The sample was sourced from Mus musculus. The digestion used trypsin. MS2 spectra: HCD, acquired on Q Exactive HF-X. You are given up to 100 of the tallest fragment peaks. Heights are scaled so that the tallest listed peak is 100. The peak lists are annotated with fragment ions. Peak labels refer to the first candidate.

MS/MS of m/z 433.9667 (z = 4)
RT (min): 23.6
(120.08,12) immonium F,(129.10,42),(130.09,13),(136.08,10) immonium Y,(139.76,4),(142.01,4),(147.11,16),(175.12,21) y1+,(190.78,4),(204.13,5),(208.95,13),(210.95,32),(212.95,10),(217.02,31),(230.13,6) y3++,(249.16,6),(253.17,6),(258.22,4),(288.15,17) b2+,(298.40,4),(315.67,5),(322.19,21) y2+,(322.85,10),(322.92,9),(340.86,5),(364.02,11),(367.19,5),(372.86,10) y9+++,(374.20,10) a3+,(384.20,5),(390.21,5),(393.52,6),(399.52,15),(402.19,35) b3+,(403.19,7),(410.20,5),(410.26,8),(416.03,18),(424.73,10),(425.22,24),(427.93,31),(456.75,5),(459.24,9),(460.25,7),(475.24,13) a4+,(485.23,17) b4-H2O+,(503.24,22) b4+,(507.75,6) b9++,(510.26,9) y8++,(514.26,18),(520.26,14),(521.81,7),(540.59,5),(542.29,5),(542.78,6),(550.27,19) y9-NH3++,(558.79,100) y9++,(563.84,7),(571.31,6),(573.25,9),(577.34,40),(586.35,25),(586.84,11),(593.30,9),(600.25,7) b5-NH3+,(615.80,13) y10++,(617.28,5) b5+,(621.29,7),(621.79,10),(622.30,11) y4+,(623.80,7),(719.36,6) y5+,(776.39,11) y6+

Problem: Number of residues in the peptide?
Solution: The peptide has 14 residues.

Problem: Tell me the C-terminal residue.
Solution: The residue is arginine (R).

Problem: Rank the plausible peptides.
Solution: RMNTNPSRGPYHFR (99%)

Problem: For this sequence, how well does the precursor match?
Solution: The calculated m/z comes out at 433.9667, for an error of +0.1 ppm.

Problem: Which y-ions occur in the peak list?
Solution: y1, y2, y3, y4, y5, y6, y8, y9 and y10.

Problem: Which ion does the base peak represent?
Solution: Assignment for m/z 558.79: y9++, i.e. the last 9 residues (PSRGPYHFR), charge 2+.